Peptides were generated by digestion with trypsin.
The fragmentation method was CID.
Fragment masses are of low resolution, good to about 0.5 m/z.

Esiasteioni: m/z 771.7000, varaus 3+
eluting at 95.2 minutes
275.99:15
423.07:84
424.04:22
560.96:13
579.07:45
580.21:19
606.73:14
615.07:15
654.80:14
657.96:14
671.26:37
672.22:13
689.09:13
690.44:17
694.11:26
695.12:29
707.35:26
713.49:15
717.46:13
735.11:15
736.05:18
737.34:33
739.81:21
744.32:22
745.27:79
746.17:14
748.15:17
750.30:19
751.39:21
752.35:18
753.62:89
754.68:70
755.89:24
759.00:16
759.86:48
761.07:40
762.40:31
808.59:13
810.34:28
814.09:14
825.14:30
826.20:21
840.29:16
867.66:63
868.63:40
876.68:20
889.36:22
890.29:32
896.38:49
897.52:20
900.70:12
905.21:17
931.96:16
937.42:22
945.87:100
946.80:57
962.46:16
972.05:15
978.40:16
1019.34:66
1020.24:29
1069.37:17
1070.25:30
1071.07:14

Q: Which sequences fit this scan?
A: LDGHEYVAVIDEFMDGVFTR - firm, 99%

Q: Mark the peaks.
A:
y2: 275.99
y3: 423.07
y3 13C: 424.04
y5: 579.07
y5 13C: 580.21
b11(2+): 606.73
b12(2+): 671.26
y6: 694.11
b13(2+): 745.27
y13(2+): 750.30
b14(2+): 810.34
b7: 814.09
y7: 825.14
b15(2+): 867.66
b16(2+): 896.38
y16(2+) or b17(2+): 945.87
b18(2+): 1019.34
b19(2+): 1070.25

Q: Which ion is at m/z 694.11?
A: m/z 694.11 is y6: the last 6 residues (DGVFTR), charge 1+.

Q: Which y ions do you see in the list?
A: y2, y3, y5, y6, y7 and y13.